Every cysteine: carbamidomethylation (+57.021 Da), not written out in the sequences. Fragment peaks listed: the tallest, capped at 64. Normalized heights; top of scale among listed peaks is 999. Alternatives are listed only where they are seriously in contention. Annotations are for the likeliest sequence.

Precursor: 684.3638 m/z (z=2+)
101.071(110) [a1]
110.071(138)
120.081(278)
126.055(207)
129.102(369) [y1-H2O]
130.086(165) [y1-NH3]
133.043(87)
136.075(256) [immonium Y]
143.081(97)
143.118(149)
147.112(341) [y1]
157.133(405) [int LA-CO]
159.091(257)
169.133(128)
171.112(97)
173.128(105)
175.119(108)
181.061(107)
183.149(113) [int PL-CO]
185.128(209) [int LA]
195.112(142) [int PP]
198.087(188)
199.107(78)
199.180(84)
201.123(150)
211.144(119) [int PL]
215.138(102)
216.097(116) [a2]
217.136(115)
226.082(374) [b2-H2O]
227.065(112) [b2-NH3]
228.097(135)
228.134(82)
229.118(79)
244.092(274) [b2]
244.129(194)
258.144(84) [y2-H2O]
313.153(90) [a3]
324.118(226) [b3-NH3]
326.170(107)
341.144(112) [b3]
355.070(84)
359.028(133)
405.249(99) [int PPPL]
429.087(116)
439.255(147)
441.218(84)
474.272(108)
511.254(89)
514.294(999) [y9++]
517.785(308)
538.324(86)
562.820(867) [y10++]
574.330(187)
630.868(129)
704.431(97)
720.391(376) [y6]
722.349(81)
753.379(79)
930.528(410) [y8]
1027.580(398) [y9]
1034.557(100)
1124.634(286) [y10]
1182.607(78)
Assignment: QDPPPLPYLAEK (prob. 90%)
Modifications: none | Elemental formula: C64H98N14O19 | Precursor error: -0.2 ppm | Neutral mass: 1366.713 Da | Residues the ladder does not order: Q1-D2, P5-L6, P7-E11

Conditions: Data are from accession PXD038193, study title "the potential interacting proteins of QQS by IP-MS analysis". Source organism: Arabidopsis thaliana. Conditions of this sample: material: anthers; time: flower stage 12-15; genotype: wild type; extract: anti-FLAG immunoprecipitation. Proteolysis: trypsin. Instrument: LTQ (fragmentation by HCD).